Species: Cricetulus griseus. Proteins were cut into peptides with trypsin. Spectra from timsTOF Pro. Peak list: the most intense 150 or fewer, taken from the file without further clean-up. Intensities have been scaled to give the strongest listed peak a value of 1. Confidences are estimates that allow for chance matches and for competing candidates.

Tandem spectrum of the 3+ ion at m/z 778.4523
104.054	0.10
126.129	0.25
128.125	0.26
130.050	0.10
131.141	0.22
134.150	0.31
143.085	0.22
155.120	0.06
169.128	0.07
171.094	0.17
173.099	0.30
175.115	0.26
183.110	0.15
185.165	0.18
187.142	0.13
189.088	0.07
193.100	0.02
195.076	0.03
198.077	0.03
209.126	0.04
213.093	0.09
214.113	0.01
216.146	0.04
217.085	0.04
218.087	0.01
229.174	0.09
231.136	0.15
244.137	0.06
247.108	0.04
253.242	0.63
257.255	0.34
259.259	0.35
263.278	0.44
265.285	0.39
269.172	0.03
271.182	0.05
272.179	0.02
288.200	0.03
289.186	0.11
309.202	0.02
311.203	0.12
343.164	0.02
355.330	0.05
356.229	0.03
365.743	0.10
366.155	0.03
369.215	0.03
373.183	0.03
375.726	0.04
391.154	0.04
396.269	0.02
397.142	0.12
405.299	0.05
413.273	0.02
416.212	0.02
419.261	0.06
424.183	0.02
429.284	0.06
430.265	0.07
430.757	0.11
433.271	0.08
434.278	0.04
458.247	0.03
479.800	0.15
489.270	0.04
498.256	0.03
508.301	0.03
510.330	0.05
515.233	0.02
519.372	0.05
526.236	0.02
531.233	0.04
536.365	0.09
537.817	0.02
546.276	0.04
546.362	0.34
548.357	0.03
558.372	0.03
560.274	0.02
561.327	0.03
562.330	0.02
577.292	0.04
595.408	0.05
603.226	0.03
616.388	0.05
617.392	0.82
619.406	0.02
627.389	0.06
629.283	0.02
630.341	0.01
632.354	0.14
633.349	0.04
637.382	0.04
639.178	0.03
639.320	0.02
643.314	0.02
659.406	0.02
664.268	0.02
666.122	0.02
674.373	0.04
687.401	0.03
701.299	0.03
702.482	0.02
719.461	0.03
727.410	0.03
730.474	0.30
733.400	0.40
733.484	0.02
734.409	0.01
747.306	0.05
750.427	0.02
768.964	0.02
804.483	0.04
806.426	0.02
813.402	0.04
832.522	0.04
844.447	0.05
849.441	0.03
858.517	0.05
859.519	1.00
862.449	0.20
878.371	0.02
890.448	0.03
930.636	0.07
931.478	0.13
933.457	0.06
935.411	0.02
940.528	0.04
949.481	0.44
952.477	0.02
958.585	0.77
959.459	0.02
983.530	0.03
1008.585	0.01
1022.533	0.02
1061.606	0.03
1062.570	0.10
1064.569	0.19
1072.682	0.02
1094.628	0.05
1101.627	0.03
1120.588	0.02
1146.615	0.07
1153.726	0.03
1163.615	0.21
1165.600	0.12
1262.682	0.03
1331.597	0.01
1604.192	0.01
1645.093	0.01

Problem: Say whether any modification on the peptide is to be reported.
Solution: Yes. Modification entry: a TMTpro tag on the N-terminus.

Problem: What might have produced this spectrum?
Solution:
1. (tmtpro)-QLALEVIVTLSETAAAMLR (very strong, 99%)

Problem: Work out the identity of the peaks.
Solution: y2 288.200, y5 561.327, y6 632.354, y7 733.400, y8 862.449, y9 949.481, y10 1062.570, y11 1163.615, y12 1262.682, b1 433.271, b2 546.362, b3 617.392, b4 730.474, b5 859.519, b6 958.585, y8-18 844.447, y9-18 931.478, b8-17 1153.726, a4 702.482, internal VIVT 413.273, immonium M 104.054, tag reporter 126.129, tag reporter 128.125, tag reporter 131.141, tag reporter 134.150, b1 13C 434.278, y5 13C 562.330, y7 13C 734.409